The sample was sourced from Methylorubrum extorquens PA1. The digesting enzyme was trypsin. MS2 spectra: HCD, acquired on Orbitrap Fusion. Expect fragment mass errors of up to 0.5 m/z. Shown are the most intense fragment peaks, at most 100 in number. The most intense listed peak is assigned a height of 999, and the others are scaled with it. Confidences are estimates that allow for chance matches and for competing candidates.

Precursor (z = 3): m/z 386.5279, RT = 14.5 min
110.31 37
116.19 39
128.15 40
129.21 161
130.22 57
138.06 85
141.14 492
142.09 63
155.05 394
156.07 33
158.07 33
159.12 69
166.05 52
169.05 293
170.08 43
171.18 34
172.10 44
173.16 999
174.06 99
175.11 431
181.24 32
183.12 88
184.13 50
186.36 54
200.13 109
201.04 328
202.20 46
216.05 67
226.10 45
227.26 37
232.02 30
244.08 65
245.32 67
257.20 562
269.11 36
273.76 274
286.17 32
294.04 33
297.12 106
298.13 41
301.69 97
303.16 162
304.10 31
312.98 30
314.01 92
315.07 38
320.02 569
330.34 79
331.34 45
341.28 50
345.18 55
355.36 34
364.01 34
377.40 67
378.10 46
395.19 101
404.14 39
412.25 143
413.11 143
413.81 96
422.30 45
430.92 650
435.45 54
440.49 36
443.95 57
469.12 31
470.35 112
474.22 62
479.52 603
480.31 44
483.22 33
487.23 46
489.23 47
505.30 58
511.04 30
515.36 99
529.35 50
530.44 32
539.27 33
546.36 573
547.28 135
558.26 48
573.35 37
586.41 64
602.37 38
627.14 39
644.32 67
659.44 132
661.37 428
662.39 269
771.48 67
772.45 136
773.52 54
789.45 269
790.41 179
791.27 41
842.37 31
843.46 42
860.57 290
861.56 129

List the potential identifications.
AEPAQDGWKR
Match probability: 99%

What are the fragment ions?
y1 +R 175.11; y2 +K 303.16; y3 +W 489.23; y4 +G 546.36; y4^2 273.76; y5 +D 661.37; y6 +Q 789.45; y6^2 395.19; y7 +A 860.57; y7^2 430.92; y8^2 +P 479.52; y8^3 320.02; b2 +AE 201.04; y4-NH3 529.35; y6-NH3 772.45; y8-H2O^2 470.35; b2-H2O 183.12; a2 173.16; immonium W 159.12; y4 iso1 547.28; y6-NH3 iso1 773.52; y7 iso1 861.56